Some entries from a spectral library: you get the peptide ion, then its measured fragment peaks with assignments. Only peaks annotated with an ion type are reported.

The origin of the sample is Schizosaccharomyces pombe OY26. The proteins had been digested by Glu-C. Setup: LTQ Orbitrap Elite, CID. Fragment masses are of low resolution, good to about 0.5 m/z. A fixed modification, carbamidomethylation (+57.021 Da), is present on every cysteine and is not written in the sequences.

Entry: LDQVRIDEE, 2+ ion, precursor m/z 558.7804
(201.14, 10) a2
(229.06, 23) b2
(259.02, 32) y2-H2O
(277.06, 8) y2
(357.12, 31) b3
(358.12, 8) b3 isotope
(392.11, 9) y3
(444.72, 17) y7 2+
(456.22, 10) b4
(485.25, 31) b8 2+
(505.18, 19) y4
(612.30, 61) b5
(613.34, 17) b5 isotope
(661.29, 100) y5
(662.33, 17) y5 isotope
(725.40, 43) b6
(726.45, 16) b6 isotope
(742.32, 10) y6-H2O
(760.34, 49) y6
(761.36, 12) y6 isotope
(840.45, 56) b7
(841.42, 14) b7 isotope
(870.34, 11) y7-H2O
(871.36, 14) y7-NH3
(888.36, 44) y7
(889.35, 14) y7 isotope
(969.43, 52) b8
(970.44, 13) b8 isotope
(1003.41, 17) y8
Posterior probability: 99%

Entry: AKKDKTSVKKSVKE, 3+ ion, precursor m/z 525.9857
(200.20, 5) b2
(276.20, 6) y2
(425.26, 6) b4-H2O
(429.88, 13) b8 2+
(453.04, 13) y8 2+
(462.28, 8) y4
(477.26, 100) b13 3+
(493.83, 15) b9 2+
(567.54, 13) y10 2+
(590.29, 12) y5
(616.04, 25) y11-H2O 2+
(625.22, 29) y11 2+
(642.12, 10) b12-H2O 2+
(651.17, 24) b12 2+
(680.10, 13) y12-H2O 2+
(689.16, 81) y12 2+
(715.10, 13) b13 2+
(858.60, 6) b8
Posterior probability: 99%

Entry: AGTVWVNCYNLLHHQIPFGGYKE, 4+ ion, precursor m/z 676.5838
(399.27, 19) y7 2+
(497.24, 3) b5-H2O
(553.25, 4) y5
(596.30, 2) b6-H2O
(697.68, 11) y17 3+
(713.47, 2) y12 2+
(730.80, 26) y18 3+ or b19-H2O 3+
(792.68, 100) y19 3+
(797.31, 20) y7
(798.37, 8) y7 isotope
(825.73, 15) y20 3+
(827.18, 9) y14 2+
(945.21, 13) b16-H2O 2+
(954.21, 3) b16 2+
(1045.82, 17) y17 2+
(1094.99, 2) y18 2+
Posterior probability: 99%

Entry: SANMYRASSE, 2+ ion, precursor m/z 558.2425
(217.08, 7) y2-H2O
(235.06, 24) y2
(273.06, 14) b3
(404.17, 9) b4
(479.25, 32) y8 2+
(712.39, 100) y6
(723.46, 24) b6
(724.54, 6) b6 isotope
(794.47, 18) b7
(795.39, 7) b7 isotope
(843.38, 25) y7
(844.42, 11) y7 isotope
(881.45, 43) b8
(882.55, 16) b8 isotope
(951.38, 5) b9-NH3
(957.45, 28) y8
(958.50, 12) y8 isotope
(968.46, 14) b9
(969.63, 8) b9 isotope
Posterior probability: 99%